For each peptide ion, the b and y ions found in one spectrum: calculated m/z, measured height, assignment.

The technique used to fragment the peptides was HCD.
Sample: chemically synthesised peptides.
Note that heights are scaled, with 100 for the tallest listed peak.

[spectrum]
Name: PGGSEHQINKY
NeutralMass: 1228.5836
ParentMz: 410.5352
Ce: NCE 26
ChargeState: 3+
ProductMz  relative abundance  label
155.081  7  b2
182.081  35  y1
212.103  2  b3
283.122  25  b6++
299.135  3  b4
310.176  12  y2
347.151  42  b7++
401.714  6  y6++
403.693  10  b8++
424.219  12  y3
428.178  17  b5
460.715  15  b9++
509.751  4  y8++
524.762  16  b10++
537.303  14  y4
538.262  16  y9++
565.237  17  b6
566.773  100  y10++
665.362  13  y5
693.295  9  b7
802.421  2  y6
806.379  8  b8
920.422  9  b9

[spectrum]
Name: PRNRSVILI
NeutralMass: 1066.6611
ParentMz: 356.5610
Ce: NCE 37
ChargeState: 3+
ProductMz  relative abundance  label
132.102  56  y1
245.186  3  y2
254.161  5  b2
262.656  39  b4++
306.172  100  b5++
355.706  68  b6++
368.204  3  b3
412.248  27  b7++
468.791  3  b8++
524.305  3  b4
611.337  3  b5
710.406  16  b6
823.490  8  b7

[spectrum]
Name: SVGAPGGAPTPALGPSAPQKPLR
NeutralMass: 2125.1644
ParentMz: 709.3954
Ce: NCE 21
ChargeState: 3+
ProductMz  relative abundance  label
187.108  6  b2
244.129  15  b3
315.166  28  b4
597.299  2  b8
765.444  14  y15++
800.962  1  y16++
829.473  3  y17++
857.984  5  y18++
906.510  100  y19++
970.539  9  y21++

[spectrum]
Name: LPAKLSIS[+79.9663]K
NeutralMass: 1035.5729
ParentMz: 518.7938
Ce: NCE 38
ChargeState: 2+
ProductMz  relative abundance  label
147.113  65  y1
211.144  86  b2
282.181  24  b3
314.111  5  y2
410.276  100  b4
523.360  17  b5
610.392  49  b6
627.311  4  y5
723.476  5  b7

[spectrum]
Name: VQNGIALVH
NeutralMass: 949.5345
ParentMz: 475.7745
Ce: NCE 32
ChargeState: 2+
ProductMz  relative abundance  label
156.077  100  y1
228.134  40  b2
255.145  37  y2
342.177  2  b3
362.211  1  y7++
368.229  13  y3
399.199  2  b4
426.240  1  y8++
439.266  36  y4
552.350  6  y5
609.372  14  y6
723.415  39  y7
851.473  1  y8

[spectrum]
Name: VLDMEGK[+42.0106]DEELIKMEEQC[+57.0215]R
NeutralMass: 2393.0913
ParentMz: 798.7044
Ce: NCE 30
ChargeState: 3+
ProductMz  relative abundance  label
175.119  4  y1
213.160  29  b2
328.187  39  b3
335.150  3  y2
459.227  1  b4
463.208  6  y3
490.718  6  y7++
588.270  3  b5
592.251  10  y4
603.802  3  y9++
668.323  3  y10++
721.293  17  y5
732.845  12  y11++
790.358  18  y12++
852.334  32  y6
875.411  12  y13++
903.922  79  y14++
968.443  46  y15++
980.429  36  y7
1033.963  39  y16++
1091.477  100  y17++
1093.513  16  y8
1148.019  14  y18++
1206.597  9  y9
1335.640  5  y10
1464.682  5  y11
1579.709  4  y12

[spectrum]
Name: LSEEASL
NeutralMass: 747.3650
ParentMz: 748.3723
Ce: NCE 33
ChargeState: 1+
ProductMz  relative abundance  label
201.123  93  b2
219.134  65  y2
290.171  20  y3
330.166  48  b3
459.209  100  b4
530.246  55  b5
617.278  30  b6

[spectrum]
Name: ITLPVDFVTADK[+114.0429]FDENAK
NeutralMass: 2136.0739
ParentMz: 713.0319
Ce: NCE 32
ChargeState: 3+
ProductMz  relative abundance  label
147.113  12  y1
215.139  80  b2
218.150  13  y2
328.223  1  b3
332.193  20  y3
362.169  24  y6++
461.235  35  y4
483.238  9  y7++
540.751  8  y8++
576.262  48  y5
626.794  12  y10++
639.371  1  b6
676.328  7  y11++
723.331  54  y6
749.862  5  y12++
786.440  2  b7
807.376  17  y13++
856.910  7  y14++
905.436  68  y15++
961.978  17  y16++
965.469  29  y7
1080.496  41  y8
1151.533  45  y9
1252.580  100  y10
1351.649  30  y11
1498.717  13  y12
1613.744  17  y13
1712.813  3  y14
1809.865  2  y15

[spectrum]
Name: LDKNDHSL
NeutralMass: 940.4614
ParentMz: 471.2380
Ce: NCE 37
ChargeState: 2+
ProductMz  relative abundance  label
110.071  100  imm(H)
132.102  60  y1
219.134  55  y2
229.118  56  b2
356.193  86  y3
405.691  31  b7++
414.696  23  y7++
585.263  81  y5
713.358  63  y6
810.374  40  b7
828.385  95  y7

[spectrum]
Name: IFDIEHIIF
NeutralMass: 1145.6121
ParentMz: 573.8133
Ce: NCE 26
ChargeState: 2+
ProductMz  relative abundance  label
166.086  46  y1
261.160  50  b2
279.170  14  y2
376.187  15  b3
378.190  5  b6++
434.732  30  b7++
491.274  12  b8++
529.313  7  y4
658.356  8  y5
755.372  37  b6
771.440  7  y6
868.456  83  b7
886.467  100  y7
981.540  40  b8
1033.535  53  y8

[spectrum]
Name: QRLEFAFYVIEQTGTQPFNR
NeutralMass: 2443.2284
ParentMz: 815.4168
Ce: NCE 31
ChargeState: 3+
ProductMz  relative abundance  label
175.119  12  y1
267.145  2  y4++
285.167  2  b2
289.162  9  y2
373.203  2  b6++
446.737  13  b7++
527.294  7  b4
528.269  32  b8++
533.283  100  y4
577.803  16  b9++
661.342  12  y5
674.362  2  b5
745.399  17  b6
762.389  19  y6
813.420  3  b13++
819.411  61  y7
892.468  49  b7
920.458  40  y8
1048.517  27  y9
1055.531  50  b8
1154.599  45  b9
1177.560  27  y10
1267.683  18  b10
1290.644  9  y11
1389.712  2  y12
1396.726  8  b11